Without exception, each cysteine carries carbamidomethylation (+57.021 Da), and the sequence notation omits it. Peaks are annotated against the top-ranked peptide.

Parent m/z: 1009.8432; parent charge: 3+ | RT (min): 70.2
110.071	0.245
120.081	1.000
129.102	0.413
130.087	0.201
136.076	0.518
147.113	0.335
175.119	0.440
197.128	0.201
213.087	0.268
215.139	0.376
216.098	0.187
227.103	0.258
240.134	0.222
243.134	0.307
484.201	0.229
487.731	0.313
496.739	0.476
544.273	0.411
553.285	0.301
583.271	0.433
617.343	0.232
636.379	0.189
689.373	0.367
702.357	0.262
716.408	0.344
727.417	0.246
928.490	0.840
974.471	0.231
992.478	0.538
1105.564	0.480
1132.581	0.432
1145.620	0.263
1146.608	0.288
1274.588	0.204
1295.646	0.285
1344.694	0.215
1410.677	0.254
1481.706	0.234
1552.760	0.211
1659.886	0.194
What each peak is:
147.11	y1 +K
617.34	y5
716.41	y6 +V
928.49	y8 +PD
1132.58	y10 +GF
1295.65	y11 +Y
1410.68	y12 +D
1481.71	y13 +A
1552.76	y14 +A
197.13	b2 +VP
583.27	b5 +EEQ
992.48	b9
1105.56	b10 +L
129.10	y1-H2O
130.09	y1-NH3
974.47	b9-H2O
1344.69	b13-H2O
213.09	internal-PD
215.14	internal-TL
216.10	internal-NT
227.10	internal-PE
484.20	internal-PEEQ
110.07	Imm-H
120.08	Imm-F
136.08	Imm-Y
ID: VPEEQPPNTLIGSLAADYGFPDVGHLYK [good]
Mods: none
Molecular formula: C139H207N33O43
Error: +1.7 ppm
Explained intensity: 67%
Protein: Protocadherin 1 (PCDH1, G1TCM5)
Location: 64-91
Measured neutral mass: 3026.508 Da
Order taken from the database: V1-P2, E3-Q5, P6-T9, I11-L14, G19-F20, P21-D22, G24-Y27

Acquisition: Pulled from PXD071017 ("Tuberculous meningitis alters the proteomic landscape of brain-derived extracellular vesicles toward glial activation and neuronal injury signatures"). Species of origin: Oryctolagus cuniculus. Sample conditions: material: brain-derived extracellular vesicles. The sample was digested using trypsin. The mass spectrometer was Orbitrap Exploris 240.